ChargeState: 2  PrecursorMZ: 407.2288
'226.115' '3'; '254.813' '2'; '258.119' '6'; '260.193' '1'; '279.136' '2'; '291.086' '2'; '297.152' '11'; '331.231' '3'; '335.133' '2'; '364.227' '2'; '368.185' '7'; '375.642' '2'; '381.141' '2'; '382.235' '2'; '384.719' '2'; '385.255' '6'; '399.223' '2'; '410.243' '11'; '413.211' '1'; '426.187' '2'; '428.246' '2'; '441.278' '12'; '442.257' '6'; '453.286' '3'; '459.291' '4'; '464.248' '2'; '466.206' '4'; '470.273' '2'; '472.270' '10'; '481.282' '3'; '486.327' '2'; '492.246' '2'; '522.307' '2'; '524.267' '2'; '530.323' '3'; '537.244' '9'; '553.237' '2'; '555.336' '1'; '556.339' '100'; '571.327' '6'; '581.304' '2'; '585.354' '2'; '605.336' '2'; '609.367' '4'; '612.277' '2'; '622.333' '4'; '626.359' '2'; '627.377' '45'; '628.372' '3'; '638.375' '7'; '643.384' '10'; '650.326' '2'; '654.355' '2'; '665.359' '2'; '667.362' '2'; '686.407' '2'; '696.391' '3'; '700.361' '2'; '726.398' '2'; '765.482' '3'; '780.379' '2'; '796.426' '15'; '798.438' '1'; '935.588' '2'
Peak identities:
* 260.193 = y2
* 331.231 = y3
* 459.291 = y4
* 556.339 = y5
* 627.377 = y6
* 258.119 = b2
* 667.362 = b6
* 441.278 = y4-H2O
* 442.257 = y4-NH3
* 466.206 = b4-NH3
* 537.244 = b5-NH3
* 650.326 = b6-NH3
* 226.115 = int(PQ)
* 297.152 = int(APQ)
Hits:
1. WAPQALK, probability 99%
Modifications: none
Molecular formula: C39H60N10O9
Theoretical neutral mass: 812.4545 Da
Precursor error: -14.0 ppm
Share of listed intensity explained: 56%
Bond coverage: 6 of 6
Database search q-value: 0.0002
Species: Periconia digitata
Order not fixed by the main ion series: none

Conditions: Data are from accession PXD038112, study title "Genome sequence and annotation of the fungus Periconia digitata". The sample comes from Periconia digitata. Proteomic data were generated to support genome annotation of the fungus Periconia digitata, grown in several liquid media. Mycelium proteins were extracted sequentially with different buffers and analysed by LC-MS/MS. Mycelium ground in liquid nitrogen, sequential Tris/NaCl/urea/guanidine extraction, reduction, alkylation, trypsin digestion, C18 cleanup; nanoUHPLC timsTOF Pro PASEF DDA, Aurora C18 column, 57 min gradient. Experimental condition: strain: Y3 (CNCM I-4278); material: mycelium. Digest: trypsin. Measured on timsTOF Pro.